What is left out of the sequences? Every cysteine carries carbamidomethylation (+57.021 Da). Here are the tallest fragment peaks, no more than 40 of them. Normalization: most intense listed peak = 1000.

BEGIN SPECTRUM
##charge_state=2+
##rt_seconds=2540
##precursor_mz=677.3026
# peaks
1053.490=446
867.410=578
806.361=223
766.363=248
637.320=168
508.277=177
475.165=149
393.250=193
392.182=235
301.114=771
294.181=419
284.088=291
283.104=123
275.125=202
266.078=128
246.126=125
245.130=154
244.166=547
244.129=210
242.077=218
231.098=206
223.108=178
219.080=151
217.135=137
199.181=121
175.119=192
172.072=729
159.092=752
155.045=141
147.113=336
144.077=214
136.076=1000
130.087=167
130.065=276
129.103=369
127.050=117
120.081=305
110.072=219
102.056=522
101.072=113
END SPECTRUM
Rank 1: NGEWTEEDVFK
Match probability: 99%
PTMs: none; Monoisotopic mass: 1352.5885 Da; Precursor mass error: +1.6 ppm; Share of listed intensity explained: 62%; Bonds covered: 9 of 10; Residues the ladder does not order: N1-G2
Annotation: 102.056 imm E | 120.081 imm F | 129.103 y1-H2O | 130.087 y1-NH3 | 144.077 a2 | 147.113 y1 | 155.045 b2-NH3 | 159.092 imm W | 172.072 b2 | 231.098 int(TE) | 283.104 b3-H2O | 284.088 b3-NH3 | 294.181 y2 | 301.114 b3 | 393.250 y3 | 475.165 int(TEED) | 508.277 y4 | 637.320 y5 | 766.363 y6 | 867.410 y7 | 1053.490 y8

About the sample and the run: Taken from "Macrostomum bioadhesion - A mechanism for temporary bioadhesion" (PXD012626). Organism: Macrostomum lignano. Sample conditions: strain: DV1; material: tail tissue; extract: deglycosylated. For digestion, trypsin was used. Instrument: Q Exactive; fragmentation: HCD.